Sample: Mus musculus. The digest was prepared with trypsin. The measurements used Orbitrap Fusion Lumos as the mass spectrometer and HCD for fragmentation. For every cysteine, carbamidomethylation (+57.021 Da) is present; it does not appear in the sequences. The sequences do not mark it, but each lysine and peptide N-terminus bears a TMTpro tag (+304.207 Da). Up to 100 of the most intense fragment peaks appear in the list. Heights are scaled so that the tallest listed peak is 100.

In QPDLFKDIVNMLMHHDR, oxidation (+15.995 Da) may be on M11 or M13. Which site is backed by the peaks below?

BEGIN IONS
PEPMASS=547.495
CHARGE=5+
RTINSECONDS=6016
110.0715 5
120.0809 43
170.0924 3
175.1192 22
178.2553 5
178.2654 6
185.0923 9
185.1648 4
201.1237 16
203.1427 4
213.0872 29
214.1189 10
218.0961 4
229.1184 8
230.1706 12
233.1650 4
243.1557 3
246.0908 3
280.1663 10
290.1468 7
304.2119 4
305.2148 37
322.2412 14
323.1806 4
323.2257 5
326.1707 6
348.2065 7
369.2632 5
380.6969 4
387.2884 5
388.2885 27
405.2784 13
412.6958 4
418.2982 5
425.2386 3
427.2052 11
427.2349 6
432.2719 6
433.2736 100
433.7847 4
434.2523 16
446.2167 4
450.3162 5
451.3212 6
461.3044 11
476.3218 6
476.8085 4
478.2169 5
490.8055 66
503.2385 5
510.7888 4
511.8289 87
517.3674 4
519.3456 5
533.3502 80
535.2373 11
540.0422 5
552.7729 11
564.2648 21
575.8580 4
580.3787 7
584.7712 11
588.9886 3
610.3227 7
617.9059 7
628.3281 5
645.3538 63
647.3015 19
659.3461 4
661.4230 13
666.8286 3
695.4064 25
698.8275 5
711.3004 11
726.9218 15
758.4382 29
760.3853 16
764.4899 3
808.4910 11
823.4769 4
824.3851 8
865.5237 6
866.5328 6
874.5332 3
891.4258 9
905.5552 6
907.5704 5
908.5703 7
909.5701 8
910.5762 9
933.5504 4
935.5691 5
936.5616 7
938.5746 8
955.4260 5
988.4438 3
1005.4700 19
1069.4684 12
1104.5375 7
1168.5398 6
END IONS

Placement on M13 fits y6²⁺ at 412.6958, y5 at 711.3004 and y6 at 824.3851; placement on M11 does not. QPDLFKDIVNMLM(+15.99)HHDR, with M13 as the site.

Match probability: 99%
Identified fragments:
- 433.27: b1
- 645.35: b3
- 120.08: imm(F)
- 305.21: whole tag
- 758.44: b4
- 695.41: int. FKD
- 175.12: y1
- 564.26: y4
- 647.30: y5-CH4SO
- 1005.47: y8-CH4SO
- 760.39: y6-CH4SO
- 726.92: b7²⁺
- 405.28: a1
- 661.42: int. KDI
- 1069.47: y8
- 427.21: y3
- 584.77: y9²⁺
- 552.77: y9-CH4SO²⁺
- 535.24: y8²⁺
- 711.30: y5
- 808.49: int. DLFK
- 891.43: y7-CH4SO
- 824.39: y6
- 1104.54: y9-CH4SO
- 610.32: y12³⁺
- 290.15: y2
- 1168.54: y9
- 326.17: int. PDL
- 110.07: imm(H)
- 955.43: y7
- 698.83: y11²⁺
- 503.24: y8-CH4SO²⁺
- 478.22: y7²⁺
- 628.33: b3-NH3
- 446.22: y7-CH4SO²⁺
- 380.70: y6-CH4SO²⁺
- 412.70: y6²⁺
- 659.35: y13³⁺
- 666.83: y11-CH4SO²⁺